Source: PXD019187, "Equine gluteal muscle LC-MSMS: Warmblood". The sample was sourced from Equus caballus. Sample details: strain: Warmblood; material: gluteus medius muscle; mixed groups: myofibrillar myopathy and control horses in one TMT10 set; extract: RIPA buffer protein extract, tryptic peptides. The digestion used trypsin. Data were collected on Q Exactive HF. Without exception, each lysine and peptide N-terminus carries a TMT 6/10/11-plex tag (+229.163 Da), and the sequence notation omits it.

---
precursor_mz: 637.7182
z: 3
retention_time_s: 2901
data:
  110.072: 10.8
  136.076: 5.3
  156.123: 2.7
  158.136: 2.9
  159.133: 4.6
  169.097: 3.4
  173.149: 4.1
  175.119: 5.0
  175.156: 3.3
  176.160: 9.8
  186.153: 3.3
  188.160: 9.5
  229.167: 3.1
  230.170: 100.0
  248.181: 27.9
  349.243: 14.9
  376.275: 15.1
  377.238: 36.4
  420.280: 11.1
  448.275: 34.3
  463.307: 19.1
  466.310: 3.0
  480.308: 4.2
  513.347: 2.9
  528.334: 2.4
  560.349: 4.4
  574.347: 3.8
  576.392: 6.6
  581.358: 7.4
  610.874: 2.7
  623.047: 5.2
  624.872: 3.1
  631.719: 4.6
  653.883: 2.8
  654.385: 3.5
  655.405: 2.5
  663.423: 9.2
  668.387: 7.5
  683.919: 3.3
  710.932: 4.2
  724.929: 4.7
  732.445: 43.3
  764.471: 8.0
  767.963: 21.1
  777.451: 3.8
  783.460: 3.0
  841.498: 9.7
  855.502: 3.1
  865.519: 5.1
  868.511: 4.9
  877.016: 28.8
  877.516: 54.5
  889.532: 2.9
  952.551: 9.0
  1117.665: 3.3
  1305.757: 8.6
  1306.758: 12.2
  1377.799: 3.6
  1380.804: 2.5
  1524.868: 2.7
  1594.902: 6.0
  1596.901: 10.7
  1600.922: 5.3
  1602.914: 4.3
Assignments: 376.275 y1+, 463.307 y2+, 576.392 y3+, 663.423 y4+, 764.471 y5+, 865.519 y6+, 952.551 y7+, 655.405 y8++, 683.919 y9++, 732.445 y10++, 767.963 y11++, 377.238 b1+, 448.275 b2+, 480.308 b5++, 574.347 b7++, 624.872 b8++, 668.387 b9++, 724.929 b10++, 349.243 a1+, 420.280 a2+, 631.719 p-H2O+++, 230.170 whole tag
Suggested sequence: FAPGKSTTSISK, almost certain, 99%
Formula: C78[13C]12H150N17[15N]3O24 | Monoisotopic mass: 1910.1445 Da | Error: -6.2 ppm | Matched intensity: 55% | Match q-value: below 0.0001 | From protein: LIM domain binding 3 (LDB3, A0A5F5Q0G6) | Location: 480-491 | Organism: Equus caballus | Neutral mass: 1910.133 Da